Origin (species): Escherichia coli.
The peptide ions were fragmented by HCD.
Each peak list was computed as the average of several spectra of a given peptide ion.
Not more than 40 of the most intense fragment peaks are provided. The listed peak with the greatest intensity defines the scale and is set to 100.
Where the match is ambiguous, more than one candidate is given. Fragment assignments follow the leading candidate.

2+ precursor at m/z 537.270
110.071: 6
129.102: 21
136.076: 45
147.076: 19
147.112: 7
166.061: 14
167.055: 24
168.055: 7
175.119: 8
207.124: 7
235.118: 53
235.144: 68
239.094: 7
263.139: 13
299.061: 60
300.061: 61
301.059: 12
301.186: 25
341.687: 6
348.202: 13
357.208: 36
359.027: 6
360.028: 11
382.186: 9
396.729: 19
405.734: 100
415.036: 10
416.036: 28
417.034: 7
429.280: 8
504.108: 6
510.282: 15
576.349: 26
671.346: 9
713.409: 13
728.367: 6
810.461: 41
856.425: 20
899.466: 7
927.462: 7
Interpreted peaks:
* 147.076 = y2 +GA
* 671.346 = b6
* 728.367 = b7 +G
* 856.425 = b9 +AG
* 927.462 = b10 +A
* 899.466 = a10
Proposed sequence: DRNTAIGAGAGA
P(correct): 0.90
Explained intensity: 8%
Bonds covered: 4 of 11
From protein: Osmotically-inducible lipoprotein B (osmB, P0ADA7)
Position in protein: 31-42
Residues the ladder does not order: D1-I6, A8-G9, G11-A12